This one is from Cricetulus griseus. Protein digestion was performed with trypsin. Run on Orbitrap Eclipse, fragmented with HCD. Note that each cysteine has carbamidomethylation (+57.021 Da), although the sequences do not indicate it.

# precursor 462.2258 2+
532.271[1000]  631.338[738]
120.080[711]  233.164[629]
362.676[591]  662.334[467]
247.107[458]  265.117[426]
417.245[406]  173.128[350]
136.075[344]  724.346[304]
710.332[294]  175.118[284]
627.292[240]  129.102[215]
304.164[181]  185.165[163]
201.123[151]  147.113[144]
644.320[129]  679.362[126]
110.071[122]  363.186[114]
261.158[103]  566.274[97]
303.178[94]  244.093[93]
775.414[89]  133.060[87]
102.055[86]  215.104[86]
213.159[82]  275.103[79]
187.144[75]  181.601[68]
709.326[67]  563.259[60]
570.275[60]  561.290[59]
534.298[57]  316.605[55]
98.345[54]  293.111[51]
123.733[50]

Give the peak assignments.
y4 at 532.271 | y5 at 631.338 | a2 at 265.117 | y3 at 417.245 | imm(Y) at 136.075 | y1 at 175.118 | y2 at 304.164 | a1 at 102.055 | b2-H2O at 275.103 | b2 at 293.111

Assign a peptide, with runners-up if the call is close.
EYVDLER
Probability: 99%
Alternative assignments: none